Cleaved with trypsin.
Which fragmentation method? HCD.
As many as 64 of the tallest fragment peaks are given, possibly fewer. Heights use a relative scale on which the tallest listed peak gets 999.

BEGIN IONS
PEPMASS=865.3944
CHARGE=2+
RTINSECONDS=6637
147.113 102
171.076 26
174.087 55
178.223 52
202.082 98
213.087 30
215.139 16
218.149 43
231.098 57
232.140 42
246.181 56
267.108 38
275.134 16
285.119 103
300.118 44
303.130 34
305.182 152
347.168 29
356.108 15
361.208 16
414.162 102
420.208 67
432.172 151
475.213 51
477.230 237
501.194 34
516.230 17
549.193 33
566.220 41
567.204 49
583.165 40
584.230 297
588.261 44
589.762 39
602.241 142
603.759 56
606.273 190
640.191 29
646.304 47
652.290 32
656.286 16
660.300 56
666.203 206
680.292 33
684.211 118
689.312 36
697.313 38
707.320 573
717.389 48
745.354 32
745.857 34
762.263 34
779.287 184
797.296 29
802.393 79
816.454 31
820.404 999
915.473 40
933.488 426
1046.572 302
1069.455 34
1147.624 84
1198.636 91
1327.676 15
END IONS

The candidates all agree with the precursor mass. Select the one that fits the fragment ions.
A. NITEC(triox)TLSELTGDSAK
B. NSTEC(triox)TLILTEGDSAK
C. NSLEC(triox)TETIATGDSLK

B = NSTEC(triox)TLILTEGDSAK.

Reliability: good
Peak identities:
y8	820.404
y7	707.320
y9	933.488
y10	1046.572
y5	477.230
b6-H2O	666.203
y6	606.273
b7-H2O	779.287
y3	305.182
b4	432.172
b6	684.211
b3-H2O	285.119
y1	147.113
b4-H2O	414.162
b2	202.082
y11	1147.624
y8-H2O	802.393
y4	420.208
internal TE	231.098
a2	174.087
y6-H2O	588.261
y2	218.149
b5	583.165
y9-H2O	915.473
y7-H2O	689.312
b3	303.130
internal TE-H2O	213.087
b7	797.296
internal TL	215.139
a3	275.134